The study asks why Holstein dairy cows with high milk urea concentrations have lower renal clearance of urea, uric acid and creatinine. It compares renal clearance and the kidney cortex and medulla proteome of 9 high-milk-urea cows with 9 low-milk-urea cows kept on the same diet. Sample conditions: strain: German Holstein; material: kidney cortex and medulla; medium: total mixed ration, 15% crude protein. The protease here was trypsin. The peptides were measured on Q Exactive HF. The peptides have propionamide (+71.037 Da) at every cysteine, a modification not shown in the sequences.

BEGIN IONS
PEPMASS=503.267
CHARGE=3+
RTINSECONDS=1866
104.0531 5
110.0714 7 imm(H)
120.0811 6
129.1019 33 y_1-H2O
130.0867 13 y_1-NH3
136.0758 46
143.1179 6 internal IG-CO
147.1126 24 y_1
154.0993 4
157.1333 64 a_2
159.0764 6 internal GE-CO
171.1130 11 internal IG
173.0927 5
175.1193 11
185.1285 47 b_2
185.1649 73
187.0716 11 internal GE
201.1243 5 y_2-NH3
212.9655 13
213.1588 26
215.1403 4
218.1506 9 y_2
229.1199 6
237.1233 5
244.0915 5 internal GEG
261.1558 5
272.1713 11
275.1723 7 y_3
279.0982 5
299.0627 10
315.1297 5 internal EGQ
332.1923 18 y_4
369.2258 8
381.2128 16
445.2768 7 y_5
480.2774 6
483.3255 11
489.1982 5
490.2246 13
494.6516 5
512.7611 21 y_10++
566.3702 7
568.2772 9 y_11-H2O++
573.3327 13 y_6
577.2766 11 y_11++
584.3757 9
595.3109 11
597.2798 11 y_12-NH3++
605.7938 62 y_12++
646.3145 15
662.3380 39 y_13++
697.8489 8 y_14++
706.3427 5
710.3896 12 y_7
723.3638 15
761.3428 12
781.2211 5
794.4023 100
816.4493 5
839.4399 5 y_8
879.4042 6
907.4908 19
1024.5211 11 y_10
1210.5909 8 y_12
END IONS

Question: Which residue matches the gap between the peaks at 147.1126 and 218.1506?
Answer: With a residue mass of 71.0371, alanine (A) matches the gap of 71.0380.

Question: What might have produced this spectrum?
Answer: LAIGEGQQ(+0.98)HQLGGAK
Conf.: fairly high, 90%
Not ruled out: LAIGEGQ(+0.98)QHQLGGAK - very low, 10%